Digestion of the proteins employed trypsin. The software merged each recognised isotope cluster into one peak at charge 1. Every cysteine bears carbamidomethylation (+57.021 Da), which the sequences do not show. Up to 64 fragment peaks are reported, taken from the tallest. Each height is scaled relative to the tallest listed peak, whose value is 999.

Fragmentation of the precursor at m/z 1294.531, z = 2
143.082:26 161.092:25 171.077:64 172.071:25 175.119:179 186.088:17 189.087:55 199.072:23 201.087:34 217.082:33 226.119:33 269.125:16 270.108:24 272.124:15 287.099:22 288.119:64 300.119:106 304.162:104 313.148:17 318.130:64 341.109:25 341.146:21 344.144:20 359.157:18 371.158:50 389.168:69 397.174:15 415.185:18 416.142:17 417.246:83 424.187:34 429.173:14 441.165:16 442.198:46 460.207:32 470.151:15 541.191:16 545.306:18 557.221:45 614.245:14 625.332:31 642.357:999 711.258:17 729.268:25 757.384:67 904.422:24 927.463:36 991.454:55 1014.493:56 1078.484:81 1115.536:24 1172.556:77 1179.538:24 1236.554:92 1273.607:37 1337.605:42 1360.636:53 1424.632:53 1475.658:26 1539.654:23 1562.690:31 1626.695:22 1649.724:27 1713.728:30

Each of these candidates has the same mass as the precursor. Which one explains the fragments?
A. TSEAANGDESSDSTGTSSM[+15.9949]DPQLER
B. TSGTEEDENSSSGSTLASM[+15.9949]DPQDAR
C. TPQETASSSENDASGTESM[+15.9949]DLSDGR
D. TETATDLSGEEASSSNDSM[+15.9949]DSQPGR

A; TSEAANGDESSDSTGTSSM[+15.9949]DPQLER.

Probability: 0.99
Labelled peaks: 175.119 [y1 +R], 304.162 [y2 +E], 417.246 [y3 +L], 545.306 [y4 +Q], 642.357 [y5 +P], 757.384 [y6 +D], 904.422 [y7 +M[+15.9949]], 991.454 [y8 +S], 1078.484 [y9 +S], 1179.538 [y10 +T], 1236.554 [y11 +G], 1337.605 [y12 +T], 1424.632 [y13 +S], 1539.654 [y14 +D], 1626.695 [y15 +S], 1713.728 [y16 +S], 189.087 [b2 +TS], 318.130 [b3 +E], 389.168 [b4 +A], 460.207 [b5 +A], 625.332 [y5-NH3], 1014.493 [y9-CH4SO], 1115.536 [y10-CH4SO], 1172.556 [y11-CH4SO], 1273.607 [y12-CH4SO], 1360.636 [y13-CH4SO], 1475.658 [y14-CH4SO], 1562.690 [y15-CH4SO], 1649.724 [y16-CH4SO], 171.077 [b2-H2O], 300.119 [b3-H2O], 371.158 [b4-H2O], 442.198 [b5-H2O], 557.221 [b6-NH3], 614.245 [b7-NH3], 729.268 [b8-NH3], 161.092 [a2], 143.082 [internal-AA], 172.071 [internal-NG], 186.088 [internal-AN], 199.072 [internal-SE-H2O], 201.087 [internal-EA], 217.082 [internal-SE], 226.119 [internal-PQ], 270.108 [internal-SEA-H2O], 272.124 [internal-EAA], 287.099 [internal-NGD], 288.119 [internal-SEA], 341.146 [internal-DPQ], 359.157 [internal-SEAA], 416.142 [internal-NGDE]